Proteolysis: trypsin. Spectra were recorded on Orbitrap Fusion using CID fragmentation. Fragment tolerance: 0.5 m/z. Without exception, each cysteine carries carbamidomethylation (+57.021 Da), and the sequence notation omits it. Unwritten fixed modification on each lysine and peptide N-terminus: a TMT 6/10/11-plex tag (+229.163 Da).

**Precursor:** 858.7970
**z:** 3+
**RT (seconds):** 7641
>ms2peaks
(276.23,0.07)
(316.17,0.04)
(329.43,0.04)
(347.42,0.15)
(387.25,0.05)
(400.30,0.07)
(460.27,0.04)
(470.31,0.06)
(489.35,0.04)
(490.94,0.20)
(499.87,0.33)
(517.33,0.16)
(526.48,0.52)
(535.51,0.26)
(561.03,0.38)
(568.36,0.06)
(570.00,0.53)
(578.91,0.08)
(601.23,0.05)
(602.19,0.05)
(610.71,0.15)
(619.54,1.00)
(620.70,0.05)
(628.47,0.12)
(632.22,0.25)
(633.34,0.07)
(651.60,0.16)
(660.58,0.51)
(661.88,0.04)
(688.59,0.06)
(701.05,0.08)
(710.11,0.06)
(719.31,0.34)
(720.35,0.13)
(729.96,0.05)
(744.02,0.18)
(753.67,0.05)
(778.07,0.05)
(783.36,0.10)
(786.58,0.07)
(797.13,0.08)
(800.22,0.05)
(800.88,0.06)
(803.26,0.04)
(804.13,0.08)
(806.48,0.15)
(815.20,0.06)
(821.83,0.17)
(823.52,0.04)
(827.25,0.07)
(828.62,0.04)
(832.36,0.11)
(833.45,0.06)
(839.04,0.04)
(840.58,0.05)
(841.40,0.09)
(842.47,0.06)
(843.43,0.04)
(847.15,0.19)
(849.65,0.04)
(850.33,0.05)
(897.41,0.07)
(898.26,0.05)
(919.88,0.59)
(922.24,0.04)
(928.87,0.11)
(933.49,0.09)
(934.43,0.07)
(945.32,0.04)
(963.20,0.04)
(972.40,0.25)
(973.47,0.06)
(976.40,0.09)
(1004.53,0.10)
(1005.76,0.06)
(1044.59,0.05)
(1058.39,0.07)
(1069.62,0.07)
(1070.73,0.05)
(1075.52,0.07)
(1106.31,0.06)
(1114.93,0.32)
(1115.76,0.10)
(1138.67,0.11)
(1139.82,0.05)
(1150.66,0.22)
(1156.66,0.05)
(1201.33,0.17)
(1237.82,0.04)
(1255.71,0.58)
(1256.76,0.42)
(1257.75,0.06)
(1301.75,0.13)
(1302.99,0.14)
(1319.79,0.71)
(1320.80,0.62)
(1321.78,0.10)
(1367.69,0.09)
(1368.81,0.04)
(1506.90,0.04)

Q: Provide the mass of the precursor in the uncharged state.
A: It is 2573.369 Da, since (m/z − 1.00728) × 3 gives that value.

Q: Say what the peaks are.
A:
276.23 → y2 +TR
347.42 → y3 +A
460.27 → y4 +L
517.33 → y5 +G
632.22 → y6 +D
719.31 → y7 +S
832.36 → y8 +L
933.49 → y9 +T
1004.53 → y10 +A
1075.52 → y11 +A
1319.79 → y13 +PF
660.58 → y13(2+)
710.11 → y14(2+) +V
753.67 → y15(2+) +S
400.30 → b2 +VA
568.36 → b4 +PA
783.36 → b7 +SGA
897.41 → b8 +N
499.87 → b9(2+) +T
1069.62 → b10 +A
535.51 → b10(2+)
1156.66 → b11 +S
1255.71 → b12 +V
628.47 → b12(2+)
821.83 → b16(2+)
928.87 → b18(2+) +TL
972.40 → b19(2+) +S
1114.93 → b22(2+) +DGL
651.60 → y13-H2O(2+)
1138.67 → b11-H2O
619.54 → b12-H2O(2+)
919.88 → b18-H2O(2+)
633.34 → y6 13C
720.35 → y7 13C
833.45 → y8 13C
898.26 → b8 13C
1070.73 → b10 13C
1139.82 → b11-H2O 13C
1256.76 → b12 13C
1320.80 → y13 13C

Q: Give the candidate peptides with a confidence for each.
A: VAPASGANTASVPFAATLSDGLATR
Assignment confidence: near certain